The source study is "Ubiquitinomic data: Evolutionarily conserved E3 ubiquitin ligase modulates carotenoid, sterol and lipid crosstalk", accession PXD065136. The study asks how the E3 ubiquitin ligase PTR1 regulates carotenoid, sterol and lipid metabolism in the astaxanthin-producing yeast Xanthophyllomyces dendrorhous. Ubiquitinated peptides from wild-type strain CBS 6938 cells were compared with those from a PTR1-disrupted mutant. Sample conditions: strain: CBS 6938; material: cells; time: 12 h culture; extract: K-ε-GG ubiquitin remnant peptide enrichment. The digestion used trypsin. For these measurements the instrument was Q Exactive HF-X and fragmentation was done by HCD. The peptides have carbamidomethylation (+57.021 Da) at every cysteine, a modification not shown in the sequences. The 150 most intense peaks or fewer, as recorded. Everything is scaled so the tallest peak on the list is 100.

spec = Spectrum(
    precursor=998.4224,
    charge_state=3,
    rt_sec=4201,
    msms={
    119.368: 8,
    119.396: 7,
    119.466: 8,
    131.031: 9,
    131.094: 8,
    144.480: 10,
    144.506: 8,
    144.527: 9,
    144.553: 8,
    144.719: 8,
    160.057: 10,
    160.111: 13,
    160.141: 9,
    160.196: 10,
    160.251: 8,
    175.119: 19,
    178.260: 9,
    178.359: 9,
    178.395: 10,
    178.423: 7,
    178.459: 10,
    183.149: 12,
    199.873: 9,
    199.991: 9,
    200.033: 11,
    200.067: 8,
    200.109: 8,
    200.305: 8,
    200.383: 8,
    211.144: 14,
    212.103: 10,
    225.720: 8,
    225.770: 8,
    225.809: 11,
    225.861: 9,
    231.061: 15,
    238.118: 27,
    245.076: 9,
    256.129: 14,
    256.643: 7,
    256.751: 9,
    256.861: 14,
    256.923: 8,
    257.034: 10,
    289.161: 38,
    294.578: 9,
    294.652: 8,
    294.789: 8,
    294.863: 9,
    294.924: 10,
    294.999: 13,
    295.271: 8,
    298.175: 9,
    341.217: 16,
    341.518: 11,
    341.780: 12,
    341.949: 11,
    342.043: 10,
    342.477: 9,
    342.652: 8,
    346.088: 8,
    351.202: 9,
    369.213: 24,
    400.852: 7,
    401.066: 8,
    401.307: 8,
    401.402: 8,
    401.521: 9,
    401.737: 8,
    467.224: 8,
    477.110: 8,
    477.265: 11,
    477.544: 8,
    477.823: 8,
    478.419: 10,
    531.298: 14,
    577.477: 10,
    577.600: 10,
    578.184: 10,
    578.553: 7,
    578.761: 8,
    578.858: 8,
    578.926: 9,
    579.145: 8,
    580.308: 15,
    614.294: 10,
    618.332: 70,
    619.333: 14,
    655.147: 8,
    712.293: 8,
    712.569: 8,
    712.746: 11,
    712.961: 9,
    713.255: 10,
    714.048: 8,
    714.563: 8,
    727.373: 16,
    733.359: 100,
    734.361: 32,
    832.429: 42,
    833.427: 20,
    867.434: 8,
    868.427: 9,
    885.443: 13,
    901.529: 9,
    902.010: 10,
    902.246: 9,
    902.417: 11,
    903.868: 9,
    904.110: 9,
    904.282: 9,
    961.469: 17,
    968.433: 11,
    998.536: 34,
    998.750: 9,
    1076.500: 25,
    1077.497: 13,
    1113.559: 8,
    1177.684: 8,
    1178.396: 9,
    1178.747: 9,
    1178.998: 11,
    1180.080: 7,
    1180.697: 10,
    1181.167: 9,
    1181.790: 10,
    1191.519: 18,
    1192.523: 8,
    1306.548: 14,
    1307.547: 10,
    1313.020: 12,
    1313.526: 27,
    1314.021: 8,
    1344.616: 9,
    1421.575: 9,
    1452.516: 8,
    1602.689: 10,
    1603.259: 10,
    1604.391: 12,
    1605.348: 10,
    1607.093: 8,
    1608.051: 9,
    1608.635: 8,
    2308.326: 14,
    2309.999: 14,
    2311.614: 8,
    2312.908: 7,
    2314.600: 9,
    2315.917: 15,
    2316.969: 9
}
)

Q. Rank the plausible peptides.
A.
1. IPSAPNFGTLDDDNDDDDDEVDSK[GG]NR, almost certain, 99%

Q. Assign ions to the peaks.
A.
175.119	y1
183.149	a2
211.144	b2
238.118	int(PSA-H2O)
256.129	int(PSA)
289.161	y2
298.175	b3
341.217	a4
346.088	int(DDD)
351.202	b4-H2O
369.213	b4
467.224	int(PSAPN)
531.298	y3
580.308	b6
614.294	int(PSAPNF)
618.332	y4
619.333	y4 13C
727.373	b7
733.359	y5
734.361	y5 13C
832.429	y6
833.427	y6 13C
867.434	b9-H2O
868.427	b9-NH3
885.443	b9
961.469	y7
1076.500	y8
1077.497	y8 13C
1113.559	b11
1191.519	y9
1192.523	y9 13C
1306.548	y10
1307.547	y10 13C
1313.020	y22^2+
1313.526	y22^2+ 13C
1314.021	y22^2+ 13C2
1421.575	y11

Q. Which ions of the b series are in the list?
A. b2, b3, b4, b6, b7, b9 and b11.

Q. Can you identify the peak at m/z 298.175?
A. m/z 298.175 = b3; the first 3 residues (IPS), charge 1+.